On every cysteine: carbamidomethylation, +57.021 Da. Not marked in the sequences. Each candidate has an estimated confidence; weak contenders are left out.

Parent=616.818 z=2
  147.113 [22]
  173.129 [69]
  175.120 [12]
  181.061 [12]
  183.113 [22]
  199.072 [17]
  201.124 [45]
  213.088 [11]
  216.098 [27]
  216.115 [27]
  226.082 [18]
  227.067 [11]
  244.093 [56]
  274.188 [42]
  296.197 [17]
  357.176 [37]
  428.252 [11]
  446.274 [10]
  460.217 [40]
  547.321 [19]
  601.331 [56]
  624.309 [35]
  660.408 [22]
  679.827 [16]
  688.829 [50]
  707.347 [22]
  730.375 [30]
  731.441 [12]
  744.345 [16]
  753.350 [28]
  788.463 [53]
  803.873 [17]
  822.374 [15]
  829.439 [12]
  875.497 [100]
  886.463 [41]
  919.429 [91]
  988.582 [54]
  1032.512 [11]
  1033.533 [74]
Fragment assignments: 175.120: y1 +R, 274.188: y2 +V, 707.347: y6, 822.374: y7 +D, 919.429: y8 +P, 460.217: y8++, 1032.512: y9 +L, 201.124: b2 +VT, 183.113: b2-H2O, 296.197: b3-H2O, 173.129: a2
Candidates: {"VTLPDFNGDVR": "99%"}
Formula: C54H85N15O18
Calculated mass: 1231.6197 Da
Intensity explained: 30%
Cleavages seen: 6 of 10
Protein: Lipopolysaccharide-binding protein (LBP, Q2TBI0)
Location: 57-67
Taxon: Bos taurus
Order taken from the database: V1-T2, F6-D9
Likely interfering peptide: TVFGVEPDLTR, charge 2, m/z 617.33; its peaks: 601.331: y5, 730.375: b7, 829.439: y7, 886.463: y8, 1033.533: y9

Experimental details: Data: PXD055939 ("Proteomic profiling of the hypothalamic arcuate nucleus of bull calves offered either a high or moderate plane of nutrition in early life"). The sample was sourced from Bos taurus. The study asks how a high versus moderate plane of nutrition from 2 to 12 weeks of age affects the proteome of the hypothalamic arcuate nucleus in dairy bull calves, in the context of earlier reproductive development. Arcuate nucleus tissue was collected at 12 weeks of age from calves in both diet groups and analysed by label-free proteomics, alongside miRNA and mRNA sequencing. Recorded for this sample: material: hypothalamic arcuate nucleus. Digested with trypsin. Fragmentation was carried out by HCD, with Q Exactive HF as the instrument.